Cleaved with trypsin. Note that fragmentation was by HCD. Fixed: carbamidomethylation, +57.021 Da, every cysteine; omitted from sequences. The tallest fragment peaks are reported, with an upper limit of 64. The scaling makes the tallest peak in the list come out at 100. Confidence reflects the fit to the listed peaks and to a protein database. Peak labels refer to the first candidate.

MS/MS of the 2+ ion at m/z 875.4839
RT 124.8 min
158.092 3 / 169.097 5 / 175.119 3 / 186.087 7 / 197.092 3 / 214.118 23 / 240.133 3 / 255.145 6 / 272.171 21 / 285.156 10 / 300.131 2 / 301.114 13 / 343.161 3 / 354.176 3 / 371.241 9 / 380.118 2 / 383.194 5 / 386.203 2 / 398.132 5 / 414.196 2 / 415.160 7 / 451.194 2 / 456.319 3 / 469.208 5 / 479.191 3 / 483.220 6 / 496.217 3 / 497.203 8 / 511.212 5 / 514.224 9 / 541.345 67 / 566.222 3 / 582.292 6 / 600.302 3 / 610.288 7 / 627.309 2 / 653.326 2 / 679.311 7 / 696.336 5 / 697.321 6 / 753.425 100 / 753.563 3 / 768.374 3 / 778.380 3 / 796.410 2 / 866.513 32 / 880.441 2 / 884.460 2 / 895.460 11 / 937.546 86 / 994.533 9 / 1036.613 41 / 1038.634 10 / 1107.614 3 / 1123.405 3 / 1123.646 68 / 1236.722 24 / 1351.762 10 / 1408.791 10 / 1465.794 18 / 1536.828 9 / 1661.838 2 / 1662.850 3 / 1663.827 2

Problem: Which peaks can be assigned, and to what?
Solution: 158.09 = y1-NH3; 175.12 = y1; 186.09 = int. NA; 197.09 = b2-NH3; 214.12 = b2; 255.15 = y2-NH3; 272.17 = y2; 285.16 = b3; 300.13 = int. NAGG; 301.11 = int. AGGD; 343.16 = int. GGDL; 371.24 = y3; 383.19 = int. LPDG; 496.22 = b6-H2O; 497.20 = b6-NH3; 514.22 = b6; 541.35 = y5; 610.29 = b7-NH3; 627.31 = b7; 696.34 = b8-H2O; 697.32 = b8-NH3; 753.43 = y7; 866.51 = y8; 937.55 = y9; 1036.61 = y10; 1123.65 = y11; 1236.72 = y12; 1351.76 = y13; 1408.79 = y14; 1465.79 = y15; 1536.83 = y16

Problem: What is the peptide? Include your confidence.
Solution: VNAGGDLSVALPDGLVPR [0.90]

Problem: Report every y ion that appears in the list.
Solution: y1, y2, y3, y5, y7, y8, y9, y10, y11, y12, y13, y14, y15 and y16.

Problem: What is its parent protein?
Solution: FHA domain-containing protein (B9G79_14330, A0A1Z3NAZ7, Bdellovibrio bacteriovorus), residues 239 to 256.

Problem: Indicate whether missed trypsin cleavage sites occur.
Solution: It has none.